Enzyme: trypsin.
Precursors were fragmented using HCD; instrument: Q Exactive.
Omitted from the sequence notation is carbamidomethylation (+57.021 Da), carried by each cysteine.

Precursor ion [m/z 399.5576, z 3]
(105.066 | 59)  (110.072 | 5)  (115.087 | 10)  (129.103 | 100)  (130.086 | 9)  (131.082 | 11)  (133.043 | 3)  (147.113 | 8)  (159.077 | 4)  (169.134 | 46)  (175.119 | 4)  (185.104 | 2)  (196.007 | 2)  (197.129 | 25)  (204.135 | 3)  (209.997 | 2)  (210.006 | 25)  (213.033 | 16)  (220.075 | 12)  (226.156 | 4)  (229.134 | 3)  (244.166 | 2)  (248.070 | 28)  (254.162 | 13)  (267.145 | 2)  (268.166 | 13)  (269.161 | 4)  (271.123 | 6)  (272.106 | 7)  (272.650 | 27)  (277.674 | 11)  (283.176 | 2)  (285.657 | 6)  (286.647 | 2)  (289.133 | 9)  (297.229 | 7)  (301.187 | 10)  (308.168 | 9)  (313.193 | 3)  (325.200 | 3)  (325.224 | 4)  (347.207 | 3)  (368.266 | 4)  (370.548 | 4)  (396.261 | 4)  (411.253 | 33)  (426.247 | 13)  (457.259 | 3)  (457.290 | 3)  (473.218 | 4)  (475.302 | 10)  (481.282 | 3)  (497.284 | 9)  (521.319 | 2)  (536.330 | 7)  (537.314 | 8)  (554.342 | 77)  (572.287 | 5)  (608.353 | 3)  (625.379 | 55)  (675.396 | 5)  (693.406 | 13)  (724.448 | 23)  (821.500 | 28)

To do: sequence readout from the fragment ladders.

The precursor m/z of 399.5576 at charge 3+ translates to a neutral mass of 1195.651 Da.

The y ions, taken from the C-terminus, build up from water plus a proton (19.018):
y1 147.113: +128.095 = K
y2 204.135: +57.022 = G
y3 301.187: +97.052 = P
y4 457.290: +156.103 = R
y5 554.342: +97.052 = P
y6 625.379: +71.037 = A
y7 724.448: +99.069 = V
y8 821.500: +97.052 = P
Beyond the last y ion, up to the whole peptide (MH+): 375.16 = an unread stretch

The b ladder begins at 1.007 (a proton) and is read from the N-terminus:
b2 248.070: +247.063 = a mass that would fit C(+57.02) + S
b4 473.218: +225.148 = a mass that would fit K + P
b5 572.287: +99.069 = V

Across the two ladders, b 248.070 to the complement of y 821.500: 128.10 = K

Sequence with mass gaps: <gap 247.063>KPVAPRPGK.

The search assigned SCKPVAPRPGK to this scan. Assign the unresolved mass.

247.063 = SC[Carbamidomethyl] (calculated 247.063)
Total: 1195.650 Da calculated, 1195.651 Da from the precursor.

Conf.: very strong, 99%
Peak assignments:
y1-H2O	129.103
y1-NH3	130.086
Imm-C(cam)	133.043
y1	147.113
internal-PV-CO	169.134
internal-PV	197.129
y2	204.135
a2	220.075
internal-KP	226.156
b2	248.070
internal-PR	254.162
internal-PVA	268.166
y5-NH3++	269.161
y5++	277.674
y3-H2O	283.176
b5++	286.647
internal-CK	289.133
y3	301.187
y6++	313.193
internal-APR	325.200
internal-KPV	325.224
y10+++	370.548
internal-KPVA	396.261
y8++	411.253
y4	457.290
b4	473.218
y9++	475.302
internal-PVAPR	521.319
y5-NH3	537.314
y5	554.342
b5	572.287
y6-NH3	608.353
y6	625.379
y7	724.448
y8	821.500